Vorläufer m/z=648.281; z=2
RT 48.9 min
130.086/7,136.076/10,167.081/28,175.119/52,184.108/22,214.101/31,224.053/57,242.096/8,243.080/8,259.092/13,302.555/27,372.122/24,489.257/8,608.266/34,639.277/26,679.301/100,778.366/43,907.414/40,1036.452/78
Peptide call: QMEEVAC[Carbamidomethyl]C[Carbamidomethyl]LR (99%)
PTMs: carbamidomethylation on C7 and carbamidomethylation on C8 | Chemical formula: C50H86N16O18S3 | Calculated mass: 1294.5468 Da | Bond coverage: 6 of 9 | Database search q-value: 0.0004 | Neutral mass: 1294.547 Da | Order taken from the database: Q1-M2, C7-L9
Fragment ions:
130.086/7 unknown,136.076/10 unknown,167.081/28 unknown,175.119/52 y(1),184.108/22 unknown,214.101/31 unknown,224.053/57 unknown,242.096/8 b(2)-H2O,243.080/8 b(2)-NH3,259.092/13 int EE,302.555/27 unknown,372.122/24 b(3)-NH3,489.257/8 unknown,608.266/34 y(4),639.277/26 prec-H2O²⁺,679.301/100 y(5),778.366/43 y(6),907.414/40 y(7),1036.452/78 y(8)

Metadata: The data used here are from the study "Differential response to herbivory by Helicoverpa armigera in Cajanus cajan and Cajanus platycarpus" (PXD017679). Material from Cajanus cajan was analysed. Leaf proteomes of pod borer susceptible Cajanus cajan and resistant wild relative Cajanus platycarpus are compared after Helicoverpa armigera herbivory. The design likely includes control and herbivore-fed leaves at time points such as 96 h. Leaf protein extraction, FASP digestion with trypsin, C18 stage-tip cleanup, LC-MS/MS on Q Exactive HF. Protease for the digest: trypsin. The data come from Q Exactive HF.